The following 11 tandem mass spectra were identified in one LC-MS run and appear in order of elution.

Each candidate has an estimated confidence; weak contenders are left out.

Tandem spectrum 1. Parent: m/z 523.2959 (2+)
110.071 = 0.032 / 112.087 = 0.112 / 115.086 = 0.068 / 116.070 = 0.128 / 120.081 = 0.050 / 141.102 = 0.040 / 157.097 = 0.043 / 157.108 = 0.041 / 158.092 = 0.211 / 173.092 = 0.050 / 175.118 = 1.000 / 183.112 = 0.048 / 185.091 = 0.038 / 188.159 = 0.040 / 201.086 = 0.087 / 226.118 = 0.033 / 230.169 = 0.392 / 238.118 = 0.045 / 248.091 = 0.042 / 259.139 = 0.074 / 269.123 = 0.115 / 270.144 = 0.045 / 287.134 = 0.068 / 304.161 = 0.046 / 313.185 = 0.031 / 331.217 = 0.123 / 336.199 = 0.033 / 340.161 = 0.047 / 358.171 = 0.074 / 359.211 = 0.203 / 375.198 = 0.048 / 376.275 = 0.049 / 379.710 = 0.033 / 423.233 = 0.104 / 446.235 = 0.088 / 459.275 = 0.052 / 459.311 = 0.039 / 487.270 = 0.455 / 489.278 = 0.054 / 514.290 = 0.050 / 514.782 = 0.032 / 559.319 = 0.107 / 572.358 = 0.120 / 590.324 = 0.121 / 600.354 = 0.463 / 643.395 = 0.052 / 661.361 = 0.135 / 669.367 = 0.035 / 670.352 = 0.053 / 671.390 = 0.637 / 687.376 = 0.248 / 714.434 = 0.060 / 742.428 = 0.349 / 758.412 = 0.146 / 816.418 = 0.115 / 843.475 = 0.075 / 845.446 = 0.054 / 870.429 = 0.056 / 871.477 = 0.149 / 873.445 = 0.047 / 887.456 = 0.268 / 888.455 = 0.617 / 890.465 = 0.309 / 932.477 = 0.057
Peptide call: [+229.1629]-EQLAAER, 99%
Peaks accounted for: [(175.118, "y1"), (671.390, "b4"), (600.354, "b3"), (487.270, "b2"), (230.169, "whole tag"), (742.428, "b5"), (687.376, "y6"), (158.092, "y1-NH3"), (359.211, "b1"), (871.477, "b6"), (331.217, "a1"), (572.358, "a3"), (112.087, "Imm-R-NH3"), (559.319, "y5"), (446.235, "y4"), (201.086, "int. AE"), (843.475, "a6"), (358.171, "y3-NH3"), (287.134, "y2-NH3"), (714.434, "a5"), (670.352, "y6-NH3"), (643.395, "a4"), (459.275, "a2"), (173.092, "int. AE-CO"), (514.290, "parent-H2O^2+"), (375.198, "y3"), (304.161, "y2"), (157.108, "y1-H2O"), (669.367, "y6-H2O"), (514.782, "parent-NH3^2+"), (313.185, "int. QLA")]

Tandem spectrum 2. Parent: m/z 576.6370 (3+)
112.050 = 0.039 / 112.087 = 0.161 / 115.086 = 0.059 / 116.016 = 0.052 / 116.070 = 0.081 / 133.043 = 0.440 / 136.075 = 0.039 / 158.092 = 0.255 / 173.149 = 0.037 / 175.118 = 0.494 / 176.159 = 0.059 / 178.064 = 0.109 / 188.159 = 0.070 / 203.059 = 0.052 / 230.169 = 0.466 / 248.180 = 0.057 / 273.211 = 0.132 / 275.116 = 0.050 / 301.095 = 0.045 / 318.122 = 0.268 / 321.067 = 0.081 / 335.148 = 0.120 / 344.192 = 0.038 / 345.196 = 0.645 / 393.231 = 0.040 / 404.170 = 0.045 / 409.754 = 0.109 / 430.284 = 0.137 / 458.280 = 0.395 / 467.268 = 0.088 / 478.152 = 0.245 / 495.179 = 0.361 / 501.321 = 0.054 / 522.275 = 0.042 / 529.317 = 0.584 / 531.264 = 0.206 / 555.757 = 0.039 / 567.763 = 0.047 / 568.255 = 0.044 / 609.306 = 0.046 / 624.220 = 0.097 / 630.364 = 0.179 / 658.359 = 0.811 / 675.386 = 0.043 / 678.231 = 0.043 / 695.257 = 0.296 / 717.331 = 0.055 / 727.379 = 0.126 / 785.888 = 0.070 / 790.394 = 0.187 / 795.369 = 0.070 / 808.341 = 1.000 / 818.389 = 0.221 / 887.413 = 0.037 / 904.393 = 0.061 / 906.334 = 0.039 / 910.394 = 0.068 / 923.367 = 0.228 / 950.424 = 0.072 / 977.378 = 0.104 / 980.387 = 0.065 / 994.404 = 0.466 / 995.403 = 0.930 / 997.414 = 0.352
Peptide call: [+229.1629]-YESADDK[+229.1629]QTGR, 90%
Peaks accounted for: [(175.118, "y1"), (230.169, "whole tag"), (158.092, "y1-NH3"), (112.087, "Imm-R-NH3"), (409.754, "y5^2+"), (467.268, "y6^2+"), (795.369, "b5"), (910.394, "b6"), (609.306, "b3"), (522.275, "b2"), (393.231, "b1"), (136.075, "Imm-Y")]
Likely also present: [+229.1629]-DIAEC[+57.0215]C[+57.0215]R, 2+, precursor 576.77. Ions: y2 335.148, b2 458.280, y3 495.179, b3 529.317, y4 624.220, b4 658.359, y5 695.257, y6 808.341, b5 818.389

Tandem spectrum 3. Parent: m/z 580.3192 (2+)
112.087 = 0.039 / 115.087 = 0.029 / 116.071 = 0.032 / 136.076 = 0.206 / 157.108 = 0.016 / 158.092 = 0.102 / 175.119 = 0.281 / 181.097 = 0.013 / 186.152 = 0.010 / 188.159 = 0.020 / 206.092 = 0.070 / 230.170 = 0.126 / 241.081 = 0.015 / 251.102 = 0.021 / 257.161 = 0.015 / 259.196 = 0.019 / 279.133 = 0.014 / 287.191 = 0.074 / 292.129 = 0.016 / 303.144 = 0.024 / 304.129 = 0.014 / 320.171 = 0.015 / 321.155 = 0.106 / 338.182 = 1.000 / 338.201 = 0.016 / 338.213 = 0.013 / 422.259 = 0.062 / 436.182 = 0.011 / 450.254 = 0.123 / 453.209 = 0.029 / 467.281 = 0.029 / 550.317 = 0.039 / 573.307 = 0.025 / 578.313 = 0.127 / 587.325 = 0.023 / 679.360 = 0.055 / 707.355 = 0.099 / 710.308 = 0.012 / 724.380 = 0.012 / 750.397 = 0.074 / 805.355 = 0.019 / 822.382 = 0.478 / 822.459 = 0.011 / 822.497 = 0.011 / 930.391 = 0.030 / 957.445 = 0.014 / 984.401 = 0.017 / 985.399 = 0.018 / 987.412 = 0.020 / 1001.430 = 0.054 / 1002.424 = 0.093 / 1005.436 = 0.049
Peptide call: [+229.1629]-EVDVANGAR, 85%
Peaks accounted for: [(175.119, "y1"), (230.170, "whole tag"), (158.092, "y1-NH3"), (112.087, "Imm-R-NH3"), (573.307, "b3"), (587.325, "y6"), (157.108, "y1-H2O")]
Likely also present: [+229.1629]-GYQEDYR, 2+, precursor 580.28. Ions: y2 338.182, b2 450.254, y3 453.209, b3 578.313, b4 707.355, y5 710.308, b5 822.382

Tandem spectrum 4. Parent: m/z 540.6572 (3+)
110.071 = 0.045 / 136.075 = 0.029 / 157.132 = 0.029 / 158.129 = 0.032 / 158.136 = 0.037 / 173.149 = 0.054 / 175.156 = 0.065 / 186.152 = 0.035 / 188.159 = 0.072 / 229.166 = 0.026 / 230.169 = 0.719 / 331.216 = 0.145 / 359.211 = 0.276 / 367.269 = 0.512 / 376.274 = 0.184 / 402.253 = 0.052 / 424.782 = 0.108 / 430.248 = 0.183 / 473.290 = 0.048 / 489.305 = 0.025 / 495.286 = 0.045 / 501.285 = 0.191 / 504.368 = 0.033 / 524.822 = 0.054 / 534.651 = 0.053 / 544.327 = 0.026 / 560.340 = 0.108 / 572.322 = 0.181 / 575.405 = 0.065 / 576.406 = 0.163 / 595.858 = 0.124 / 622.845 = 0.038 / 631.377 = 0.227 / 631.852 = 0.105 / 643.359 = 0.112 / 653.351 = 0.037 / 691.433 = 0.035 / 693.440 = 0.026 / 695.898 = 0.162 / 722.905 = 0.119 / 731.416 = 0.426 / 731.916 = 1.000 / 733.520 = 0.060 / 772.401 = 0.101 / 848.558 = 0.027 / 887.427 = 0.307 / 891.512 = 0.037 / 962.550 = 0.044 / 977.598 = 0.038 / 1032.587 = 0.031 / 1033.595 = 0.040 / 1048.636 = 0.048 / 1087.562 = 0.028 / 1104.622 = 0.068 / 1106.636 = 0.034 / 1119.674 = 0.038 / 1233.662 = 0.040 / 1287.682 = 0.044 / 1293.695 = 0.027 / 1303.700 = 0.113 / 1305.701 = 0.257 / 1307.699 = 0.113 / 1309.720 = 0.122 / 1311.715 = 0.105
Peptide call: [+229.1629]-EAAAAEDK[+229.1629]K[+229.1629], 99%
Peaks accounted for: [(230.169, "whole tag"), (367.269, "y2^2+"), (887.427, "b7"), (359.211, "b1"), (631.377, "y8^2+"), (501.285, "b3"), (376.274, "y1"), (430.248, "b2"), (572.322, "b4"), (331.216, "a1"), (595.858, "y7^2+"), (643.359, "b5"), (560.340, "y6^2+"), (424.782, "y3^2+"), (772.401, "b6"), (524.822, "y5^2+"), (534.651, "parent-H2O^3+"), (402.253, "a2"), (1048.636, "y5"), (473.290, "a3"), (622.845, "b8^2+"), (1119.674, "y6"), (977.598, "y4"), (848.558, "y3"), (544.327, "a4"), (489.305, "y4^2+")]

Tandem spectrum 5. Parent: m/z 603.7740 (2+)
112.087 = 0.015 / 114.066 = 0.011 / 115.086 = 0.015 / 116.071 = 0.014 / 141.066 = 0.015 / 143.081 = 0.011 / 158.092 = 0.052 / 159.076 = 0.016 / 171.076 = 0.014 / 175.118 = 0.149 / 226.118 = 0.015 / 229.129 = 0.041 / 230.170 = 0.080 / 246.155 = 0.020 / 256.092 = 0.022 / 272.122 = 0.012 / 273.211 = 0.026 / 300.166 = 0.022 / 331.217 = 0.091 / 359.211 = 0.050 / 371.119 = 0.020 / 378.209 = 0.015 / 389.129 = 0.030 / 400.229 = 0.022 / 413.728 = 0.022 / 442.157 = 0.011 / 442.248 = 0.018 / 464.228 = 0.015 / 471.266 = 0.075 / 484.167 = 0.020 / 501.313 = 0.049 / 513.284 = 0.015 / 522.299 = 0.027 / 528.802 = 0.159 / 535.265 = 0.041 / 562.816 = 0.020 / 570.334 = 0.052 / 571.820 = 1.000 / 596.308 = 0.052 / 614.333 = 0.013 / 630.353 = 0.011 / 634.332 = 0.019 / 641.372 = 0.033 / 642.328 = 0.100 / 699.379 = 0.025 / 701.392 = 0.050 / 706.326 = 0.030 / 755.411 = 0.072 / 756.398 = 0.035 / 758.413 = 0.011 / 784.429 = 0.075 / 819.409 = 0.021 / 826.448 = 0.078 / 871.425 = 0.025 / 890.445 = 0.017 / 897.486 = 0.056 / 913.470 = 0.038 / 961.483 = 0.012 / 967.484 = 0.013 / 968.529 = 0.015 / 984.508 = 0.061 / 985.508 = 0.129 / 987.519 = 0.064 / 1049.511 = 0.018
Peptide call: [+42.0106]-AGTDDAVAAM[+15.9949]AR, 90%
Peaks accounted for: [(175.118, "y1"), (471.266, "y5-CH4SO"), (570.334, "y6-CH4SO"), (158.092, "y1-NH3"), (535.265, "y5"), (229.129, "y2-NH3"), (756.398, "y8-CH4SO"), (641.372, "y7-CH4SO"), (871.425, "y9-CH4SO"), (400.229, "y4-CH4SO"), (484.167, "b5-H2O"), (246.155, "y2"), (634.332, "y6"), (112.087, "Imm-R-NH3"), (464.228, "y4"), (171.076, "b2"), (272.122, "b3"), (143.081, "a2")]
Likely also present: [+229.1629]-EM[+15.9949]AELAAAR, 2+, precursor 603.82. Ions: y5 501.313, y6 630.353, y7 701.392, b4 706.326, b5 819.409, b6 890.445, b7 961.483

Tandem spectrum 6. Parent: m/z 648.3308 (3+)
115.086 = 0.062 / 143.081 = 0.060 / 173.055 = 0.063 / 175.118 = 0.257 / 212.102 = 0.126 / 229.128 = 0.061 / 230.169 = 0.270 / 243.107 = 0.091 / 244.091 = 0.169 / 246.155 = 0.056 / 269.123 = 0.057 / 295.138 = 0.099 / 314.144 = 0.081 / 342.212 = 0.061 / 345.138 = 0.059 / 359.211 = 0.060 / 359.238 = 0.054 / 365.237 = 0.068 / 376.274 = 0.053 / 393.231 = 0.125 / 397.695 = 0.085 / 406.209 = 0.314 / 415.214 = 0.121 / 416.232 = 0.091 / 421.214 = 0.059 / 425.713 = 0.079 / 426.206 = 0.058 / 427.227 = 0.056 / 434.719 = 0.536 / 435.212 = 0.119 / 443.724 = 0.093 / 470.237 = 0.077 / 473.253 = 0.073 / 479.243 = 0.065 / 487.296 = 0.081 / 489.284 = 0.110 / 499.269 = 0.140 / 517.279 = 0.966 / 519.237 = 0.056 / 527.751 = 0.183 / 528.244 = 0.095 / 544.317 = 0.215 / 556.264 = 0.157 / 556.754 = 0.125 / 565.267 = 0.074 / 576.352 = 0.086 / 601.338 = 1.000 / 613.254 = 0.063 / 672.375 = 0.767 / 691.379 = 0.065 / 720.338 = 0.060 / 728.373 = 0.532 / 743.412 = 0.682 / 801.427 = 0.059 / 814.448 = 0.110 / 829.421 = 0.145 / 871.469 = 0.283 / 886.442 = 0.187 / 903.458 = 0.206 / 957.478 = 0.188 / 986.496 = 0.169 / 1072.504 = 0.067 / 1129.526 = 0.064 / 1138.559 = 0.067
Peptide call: [+229.1629]-EGTPNTGADGAAAGGGALAR, 99%
Peaks accounted for: [(601.338, "y7"), (517.279, "b3"), (672.375, "y8"), (743.412, "y9"), (728.373, "b5"), (871.469, "y11"), (230.169, "whole tag"), (175.118, "y1"), (544.317, "y6"), (957.478, "b8"), (886.442, "b7"), (244.091, "int. GAD"), (986.496, "y12"), (829.421, "b6"), (499.269, "b3-H2O"), (212.102, "int. PN"), (489.284, "a3"), (814.448, "y10"), (243.107, "int. AGGG"), (416.232, "b2"), (487.296, "y5"), (1072.504, "b9"), (1129.526, "b10"), (173.055, "int. DG"), (115.086, "int. AA-CO"), (342.212, "y3-NH3"), (229.128, "y2-NH3"), (359.211, "b1"), (143.081, "int. AA"), (345.138, "int. TGAD"), (801.427, "a6"), (246.155, "y2"), (359.238, "y3")]

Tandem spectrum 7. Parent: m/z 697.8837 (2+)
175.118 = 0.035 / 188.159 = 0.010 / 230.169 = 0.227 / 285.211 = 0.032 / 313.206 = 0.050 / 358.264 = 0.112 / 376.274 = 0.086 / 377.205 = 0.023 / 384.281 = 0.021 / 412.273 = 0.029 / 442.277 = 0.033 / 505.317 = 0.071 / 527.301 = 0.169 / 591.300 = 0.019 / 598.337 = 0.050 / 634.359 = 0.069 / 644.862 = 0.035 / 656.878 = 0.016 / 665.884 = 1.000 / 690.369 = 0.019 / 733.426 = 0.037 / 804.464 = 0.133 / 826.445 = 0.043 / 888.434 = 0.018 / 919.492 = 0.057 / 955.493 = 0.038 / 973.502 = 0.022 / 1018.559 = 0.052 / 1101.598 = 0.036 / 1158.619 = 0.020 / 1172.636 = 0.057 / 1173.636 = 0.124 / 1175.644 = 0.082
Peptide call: [+229.1629]-M[+15.9949]VDAVEEK[+229.1629], 99%
Peaks accounted for: [(665.884, "parent-CH4SO^2+"), (230.169, "whole tag"), (527.301, "b3-CH4SO"), (804.464, "y5"), (358.264, "y1-H2O"), (376.274, "y1"), (505.317, "y2"), (634.359, "y3"), (919.492, "y6"), (1018.559, "y7"), (598.337, "b4-CH4SO"), (826.445, "b6-CH4SO"), (955.493, "b7-CH4SO"), (733.426, "y4"), (412.273, "b2-CH4SO"), (377.205, "b1"), (591.300, "b3")]

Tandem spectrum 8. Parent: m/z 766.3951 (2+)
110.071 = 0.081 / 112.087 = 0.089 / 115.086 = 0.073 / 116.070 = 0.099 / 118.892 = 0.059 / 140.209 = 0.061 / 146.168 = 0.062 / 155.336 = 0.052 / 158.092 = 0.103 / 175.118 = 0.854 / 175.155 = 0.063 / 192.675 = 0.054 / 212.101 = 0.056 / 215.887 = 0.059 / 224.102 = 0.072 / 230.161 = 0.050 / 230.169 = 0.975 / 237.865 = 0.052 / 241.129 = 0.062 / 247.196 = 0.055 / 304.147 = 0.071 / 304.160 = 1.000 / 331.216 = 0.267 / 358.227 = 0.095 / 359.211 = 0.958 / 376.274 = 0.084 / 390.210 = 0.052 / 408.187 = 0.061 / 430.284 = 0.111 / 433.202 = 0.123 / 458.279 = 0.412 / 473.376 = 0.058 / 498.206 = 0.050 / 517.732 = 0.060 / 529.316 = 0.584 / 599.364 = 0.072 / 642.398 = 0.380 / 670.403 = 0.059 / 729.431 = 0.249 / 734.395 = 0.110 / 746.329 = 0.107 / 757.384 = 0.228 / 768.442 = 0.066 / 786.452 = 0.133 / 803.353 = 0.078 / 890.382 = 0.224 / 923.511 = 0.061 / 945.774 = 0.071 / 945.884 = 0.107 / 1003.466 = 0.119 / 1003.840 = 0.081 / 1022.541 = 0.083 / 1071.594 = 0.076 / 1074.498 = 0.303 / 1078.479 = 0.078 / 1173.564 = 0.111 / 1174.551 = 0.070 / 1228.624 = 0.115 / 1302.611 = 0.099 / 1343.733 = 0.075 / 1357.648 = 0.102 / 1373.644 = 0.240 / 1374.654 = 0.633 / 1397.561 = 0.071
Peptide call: [+229.1629]-EVALSGPSEEER, 99%
Peaks accounted for: [(304.160, "y2"), (230.169, "whole tag"), (359.211, "b1"), (175.118, "y1"), (529.316, "b3"), (458.279, "b2"), (642.398, "b4"), (1074.498, "y10"), (331.216, "a1"), (729.431, "b5"), (757.384, "parent-H2O^2+"), (890.382, "y8"), (786.452, "b6"), (433.202, "y3"), (1003.466, "y9"), (1228.624, "b10"), (430.284, "a2"), (1173.564, "y11"), (746.329, "y6"), (158.092, "y1-NH3"), (112.087, "Imm-R-NH3"), (803.353, "y7"), (768.442, "b6-H2O")]

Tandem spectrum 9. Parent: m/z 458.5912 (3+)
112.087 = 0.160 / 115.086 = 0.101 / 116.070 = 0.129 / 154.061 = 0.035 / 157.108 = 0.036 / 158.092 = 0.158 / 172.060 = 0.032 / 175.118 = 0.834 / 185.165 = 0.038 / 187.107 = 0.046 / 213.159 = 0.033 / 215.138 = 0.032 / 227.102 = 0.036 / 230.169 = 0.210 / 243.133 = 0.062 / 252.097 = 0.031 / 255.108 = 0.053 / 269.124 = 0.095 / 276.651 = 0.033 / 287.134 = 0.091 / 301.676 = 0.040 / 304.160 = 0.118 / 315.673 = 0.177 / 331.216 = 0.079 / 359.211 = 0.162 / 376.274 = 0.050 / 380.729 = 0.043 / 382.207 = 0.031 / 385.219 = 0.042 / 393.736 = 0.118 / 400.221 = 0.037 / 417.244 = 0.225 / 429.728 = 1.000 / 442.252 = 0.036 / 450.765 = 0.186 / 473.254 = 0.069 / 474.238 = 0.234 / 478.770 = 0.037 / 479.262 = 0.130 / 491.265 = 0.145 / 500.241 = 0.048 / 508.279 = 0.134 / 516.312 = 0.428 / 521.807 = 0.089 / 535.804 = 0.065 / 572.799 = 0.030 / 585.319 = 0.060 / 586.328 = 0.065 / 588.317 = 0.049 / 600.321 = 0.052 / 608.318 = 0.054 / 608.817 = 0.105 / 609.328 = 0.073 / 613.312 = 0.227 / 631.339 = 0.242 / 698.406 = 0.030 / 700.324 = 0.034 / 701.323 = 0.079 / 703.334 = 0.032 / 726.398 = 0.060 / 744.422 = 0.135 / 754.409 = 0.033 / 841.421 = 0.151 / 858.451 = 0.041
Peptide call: [+229.1629]-EDRLDVLER, 99%
Peaks accounted for: [(429.728, "b5^2+"), (175.118, "y1"), (516.312, "y4"), (631.339, "y5"), (474.238, "b2"), (613.312, "b3-NH3"), (417.244, "y3"), (230.169, "whole tag"), (450.765, "y7^2+"), (315.673, "b3^2+"), (359.211, "b1"), (112.087, "Imm-R-NH3"), (158.092, "y1-NH3"), (841.421, "b5-NH3"), (744.422, "y6"), (508.279, "y8^2+"), (479.262, "b6^2+"), (304.160, "y2"), (287.134, "y2-NH3"), (331.216, "a1"), (535.804, "b7^2+"), (243.133, "int. LE"), (726.398, "b4-NH3"), (600.321, "b8^2+"), (500.241, "int. DRLD"), (385.219, "int. DRL"), (858.451, "b5"), (185.165, "int. VL-CO"), (400.221, "y3-NH3"), (442.252, "y7-NH3^2+"), (157.108, "y1-H2O"), (213.159, "int. VL"), (215.138, "int. LE-CO")]

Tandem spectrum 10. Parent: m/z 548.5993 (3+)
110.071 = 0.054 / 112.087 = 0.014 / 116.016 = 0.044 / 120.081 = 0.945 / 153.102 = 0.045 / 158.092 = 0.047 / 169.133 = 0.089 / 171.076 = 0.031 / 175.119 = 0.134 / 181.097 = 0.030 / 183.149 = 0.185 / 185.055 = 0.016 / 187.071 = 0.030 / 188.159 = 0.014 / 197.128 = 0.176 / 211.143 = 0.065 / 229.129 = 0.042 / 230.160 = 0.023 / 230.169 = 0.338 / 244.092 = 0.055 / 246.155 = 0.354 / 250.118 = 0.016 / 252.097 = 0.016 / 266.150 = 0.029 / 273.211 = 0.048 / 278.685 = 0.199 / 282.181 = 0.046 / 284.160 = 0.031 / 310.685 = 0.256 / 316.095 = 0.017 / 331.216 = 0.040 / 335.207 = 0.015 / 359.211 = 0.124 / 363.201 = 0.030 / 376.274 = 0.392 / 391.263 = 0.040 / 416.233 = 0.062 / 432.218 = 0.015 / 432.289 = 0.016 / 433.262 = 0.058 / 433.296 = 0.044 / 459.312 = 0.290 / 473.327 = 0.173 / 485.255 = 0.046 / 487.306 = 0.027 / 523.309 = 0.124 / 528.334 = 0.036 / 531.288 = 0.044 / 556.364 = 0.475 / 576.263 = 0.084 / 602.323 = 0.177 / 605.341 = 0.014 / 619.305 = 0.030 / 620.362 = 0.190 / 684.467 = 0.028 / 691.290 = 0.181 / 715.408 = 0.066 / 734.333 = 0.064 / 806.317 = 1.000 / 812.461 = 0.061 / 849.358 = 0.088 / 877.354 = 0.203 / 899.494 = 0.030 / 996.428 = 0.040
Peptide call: [+229.1629]-EGC[+57.0215]DDAFPM[+15.9949]K[+229.1629], 99%
Peaks accounted for: [(806.317, "b5"), (120.081, "Imm-F"), (556.364, "y3-CH4SO"), (376.274, "y1"), (230.169, "whole tag"), (459.312, "y2-CH4SO"), (310.685, "y3^2+"), (877.354, "b6"), (278.685, "y3-CH4SO^2+"), (620.362, "y3"), (691.290, "b4"), (523.309, "y2"), (359.211, "b1"), (849.358, "a6"), (576.263, "b3"), (416.233, "b2"), (331.216, "a1"), (187.071, "int. DA")]

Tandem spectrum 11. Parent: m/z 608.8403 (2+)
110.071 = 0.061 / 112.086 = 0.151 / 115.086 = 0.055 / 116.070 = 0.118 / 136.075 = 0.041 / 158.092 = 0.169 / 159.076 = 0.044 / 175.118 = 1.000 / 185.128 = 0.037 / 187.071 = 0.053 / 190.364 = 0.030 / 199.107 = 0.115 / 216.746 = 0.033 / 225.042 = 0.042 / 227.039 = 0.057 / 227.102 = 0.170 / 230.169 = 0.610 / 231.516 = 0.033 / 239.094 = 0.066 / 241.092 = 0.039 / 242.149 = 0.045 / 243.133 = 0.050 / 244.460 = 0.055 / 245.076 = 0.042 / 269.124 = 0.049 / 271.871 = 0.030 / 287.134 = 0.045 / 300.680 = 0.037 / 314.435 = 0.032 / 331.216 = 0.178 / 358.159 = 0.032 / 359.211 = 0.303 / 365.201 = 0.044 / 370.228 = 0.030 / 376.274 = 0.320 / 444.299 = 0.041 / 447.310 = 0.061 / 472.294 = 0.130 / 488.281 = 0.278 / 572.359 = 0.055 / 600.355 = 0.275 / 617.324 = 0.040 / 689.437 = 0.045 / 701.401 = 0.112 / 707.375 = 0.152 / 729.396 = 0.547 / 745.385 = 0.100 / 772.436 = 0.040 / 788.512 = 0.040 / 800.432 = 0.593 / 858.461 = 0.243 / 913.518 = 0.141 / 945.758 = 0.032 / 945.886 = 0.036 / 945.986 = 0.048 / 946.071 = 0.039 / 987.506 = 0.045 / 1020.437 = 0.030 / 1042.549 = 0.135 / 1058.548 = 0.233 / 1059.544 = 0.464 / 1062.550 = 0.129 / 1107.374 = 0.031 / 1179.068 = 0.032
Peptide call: [+229.1629]-ELQEALER, 99%
Peaks accounted for: [(175.118, "y1"), (230.169, "whole tag"), (800.432, "b5"), (729.396, "b4"), (359.211, "b1"), (488.281, "y4"), (600.355, "b3"), (858.461, "y7"), (331.216, "a1"), (158.092, "y1-NH3"), (112.086, "Imm-R-NH3"), (913.518, "b6"), (1042.549, "b7"), (472.294, "b2"), (701.401, "a4"), (745.385, "y6"), (572.359, "a3"), (243.133, "int. LE"), (287.134, "y2-NH3"), (242.149, "int. LQ"), (444.299, "a2"), (772.436, "a5"), (617.324, "y5"), (185.128, "int. AL")]

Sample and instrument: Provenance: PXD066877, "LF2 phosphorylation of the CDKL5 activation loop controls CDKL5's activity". The material is from Chlamydomonas reinhardtii. Flagella proteins separated by SDS-PAGE, in-gel trypsin digestion, TMT 6-plex labelling, high-pH reversed-phase fractionation (8 fractions) or Fe-NTA phosphopeptide enrichment; nanoLC C18 on Q Exactive Plus or Orbitrap Fusion. Conditions of this sample: method: TMT 6-plex, Q Exactive Plus. The protease used was trypsin. Peptides were fragmented with HCD.